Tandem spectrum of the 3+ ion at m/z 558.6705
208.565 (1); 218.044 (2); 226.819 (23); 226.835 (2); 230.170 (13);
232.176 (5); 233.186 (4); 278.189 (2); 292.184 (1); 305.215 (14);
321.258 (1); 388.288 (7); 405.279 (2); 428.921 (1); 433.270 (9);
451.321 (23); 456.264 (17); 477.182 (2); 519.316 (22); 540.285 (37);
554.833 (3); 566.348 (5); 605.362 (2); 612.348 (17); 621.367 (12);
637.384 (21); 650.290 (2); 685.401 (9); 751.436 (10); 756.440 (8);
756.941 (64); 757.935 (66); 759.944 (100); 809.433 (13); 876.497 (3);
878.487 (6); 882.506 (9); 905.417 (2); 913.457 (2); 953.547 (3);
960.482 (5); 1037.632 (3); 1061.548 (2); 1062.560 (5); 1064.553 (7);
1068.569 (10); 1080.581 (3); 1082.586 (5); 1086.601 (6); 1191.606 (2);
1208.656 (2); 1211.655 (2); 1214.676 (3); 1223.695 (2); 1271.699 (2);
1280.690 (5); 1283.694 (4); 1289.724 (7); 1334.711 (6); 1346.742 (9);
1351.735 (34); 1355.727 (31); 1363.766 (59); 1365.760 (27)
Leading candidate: [TMTpro]-QK[TMTpro]GDADK[TMTpro]
Match confidence: 0.98
Theoretical neutral mass: 1672.9930 Da
Mass error: -2.0 ppm
Intensity explained: 19%
Bond coverage: 5 of 6
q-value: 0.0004
Observed mass: 1672.990 Da
Fragment matches: 451.32 = y1 | 566.35 = y2 | 637.38 = y3 | 809.43 = y5 | 621.37 = y6^2 | 433.27 = b1 | 1037.63 = b4 | 519.32 = b4^2 | 554.83 = b5^2 | 1223.70 = b6 | 612.35 = b6^2 | 405.28 = a1 | 305.22 = tag ion

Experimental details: Cleavage enzyme: trypsin. Recorded on Orbitrap Fusion Lumos.